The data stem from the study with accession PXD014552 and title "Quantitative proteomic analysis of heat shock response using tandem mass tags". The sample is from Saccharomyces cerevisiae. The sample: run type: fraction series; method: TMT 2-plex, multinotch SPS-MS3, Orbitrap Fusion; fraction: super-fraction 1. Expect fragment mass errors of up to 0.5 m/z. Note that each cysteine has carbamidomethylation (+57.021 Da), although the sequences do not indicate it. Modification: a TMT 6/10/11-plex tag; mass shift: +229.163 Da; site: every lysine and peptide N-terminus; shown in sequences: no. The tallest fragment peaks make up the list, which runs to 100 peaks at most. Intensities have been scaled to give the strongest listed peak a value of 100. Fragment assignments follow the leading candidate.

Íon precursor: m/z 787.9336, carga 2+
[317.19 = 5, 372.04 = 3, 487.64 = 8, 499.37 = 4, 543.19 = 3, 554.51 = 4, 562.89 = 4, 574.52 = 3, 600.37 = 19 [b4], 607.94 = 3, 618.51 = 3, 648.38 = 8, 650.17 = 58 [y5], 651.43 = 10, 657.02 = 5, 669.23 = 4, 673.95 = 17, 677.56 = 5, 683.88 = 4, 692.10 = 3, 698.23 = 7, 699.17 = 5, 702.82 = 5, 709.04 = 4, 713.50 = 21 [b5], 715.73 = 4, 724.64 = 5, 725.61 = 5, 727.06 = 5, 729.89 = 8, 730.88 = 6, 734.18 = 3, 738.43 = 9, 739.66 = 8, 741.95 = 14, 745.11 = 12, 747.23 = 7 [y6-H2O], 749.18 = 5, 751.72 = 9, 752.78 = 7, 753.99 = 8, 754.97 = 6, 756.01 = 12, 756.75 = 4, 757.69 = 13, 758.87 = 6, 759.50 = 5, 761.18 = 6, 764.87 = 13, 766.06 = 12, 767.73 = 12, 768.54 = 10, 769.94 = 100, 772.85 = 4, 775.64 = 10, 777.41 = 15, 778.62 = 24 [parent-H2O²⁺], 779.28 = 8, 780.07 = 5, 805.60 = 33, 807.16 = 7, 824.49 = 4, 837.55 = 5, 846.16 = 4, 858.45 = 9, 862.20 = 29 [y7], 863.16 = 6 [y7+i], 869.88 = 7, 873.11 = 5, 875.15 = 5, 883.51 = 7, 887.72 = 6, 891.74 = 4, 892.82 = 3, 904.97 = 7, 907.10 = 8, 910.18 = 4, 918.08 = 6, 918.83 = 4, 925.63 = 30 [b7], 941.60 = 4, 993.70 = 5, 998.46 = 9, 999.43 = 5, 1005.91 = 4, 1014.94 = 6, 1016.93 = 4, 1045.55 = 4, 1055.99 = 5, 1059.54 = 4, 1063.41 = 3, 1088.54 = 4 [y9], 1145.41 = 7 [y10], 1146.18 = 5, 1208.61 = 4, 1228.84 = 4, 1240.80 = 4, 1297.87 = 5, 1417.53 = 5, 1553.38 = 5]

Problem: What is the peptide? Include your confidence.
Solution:
1) SLGLIPDMIACR (very strong)

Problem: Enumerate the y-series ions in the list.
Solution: y5, y7, y9 and y10.